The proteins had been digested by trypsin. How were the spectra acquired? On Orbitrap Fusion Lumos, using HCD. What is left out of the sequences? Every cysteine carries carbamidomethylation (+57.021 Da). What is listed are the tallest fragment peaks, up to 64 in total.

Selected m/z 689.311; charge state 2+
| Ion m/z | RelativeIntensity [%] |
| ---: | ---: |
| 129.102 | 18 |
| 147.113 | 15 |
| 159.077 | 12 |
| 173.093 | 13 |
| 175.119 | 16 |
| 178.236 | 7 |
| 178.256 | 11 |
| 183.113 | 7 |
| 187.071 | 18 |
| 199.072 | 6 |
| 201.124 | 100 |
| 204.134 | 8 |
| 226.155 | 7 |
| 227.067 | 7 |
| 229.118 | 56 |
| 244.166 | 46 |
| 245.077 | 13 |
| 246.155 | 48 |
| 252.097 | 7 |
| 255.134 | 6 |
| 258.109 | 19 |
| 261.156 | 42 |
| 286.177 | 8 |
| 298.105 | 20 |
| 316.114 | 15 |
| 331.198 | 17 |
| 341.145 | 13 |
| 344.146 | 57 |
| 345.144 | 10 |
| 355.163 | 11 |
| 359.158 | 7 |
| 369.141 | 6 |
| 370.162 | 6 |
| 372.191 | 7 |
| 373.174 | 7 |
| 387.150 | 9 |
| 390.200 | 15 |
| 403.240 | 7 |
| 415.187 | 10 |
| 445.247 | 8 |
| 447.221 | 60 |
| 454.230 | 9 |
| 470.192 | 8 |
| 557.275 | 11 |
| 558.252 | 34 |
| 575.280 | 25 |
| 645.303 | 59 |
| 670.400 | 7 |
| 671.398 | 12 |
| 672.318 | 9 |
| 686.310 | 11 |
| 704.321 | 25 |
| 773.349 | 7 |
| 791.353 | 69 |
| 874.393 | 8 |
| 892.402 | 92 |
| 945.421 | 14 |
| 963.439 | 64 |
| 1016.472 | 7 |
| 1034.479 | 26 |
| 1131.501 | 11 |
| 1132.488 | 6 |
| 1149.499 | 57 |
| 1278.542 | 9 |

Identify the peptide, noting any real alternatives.
VEDAATSEQGEGGK [firm, 99%]

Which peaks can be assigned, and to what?
129.102 y1-H2O, 147.113 y1, 159.077 internal-DA-CO, 173.093 internal-AT, 187.071 internal-DA, 201.124 a2, 204.134 y2, 227.067 internal-ED-H2O, 229.118 b2, 245.077 internal-ED, 258.109 internal-EQ, 261.156 y3, 298.105 internal-EDA-H2O, 316.114 internal-EDA, 344.146 b3, 359.158 internal-DAAT, 372.191 y4-H2O, 373.174 y4-NH3, 387.150 internal-EDAA, 390.200 y4, 415.187 b4, 447.221 y5, 558.252 y6-NH3, 575.280 y6, 686.310 y7-H2O, 704.321 y7, 773.349 y8-H2O, 791.353 y8, 874.393 y9-H2O, 892.402 y9, 945.421 y10-H2O, 963.439 y10, 1016.472 y11-H2O, 1034.479 y11, 1131.501 y12-H2O, 1149.499 y12, 1278.542 y13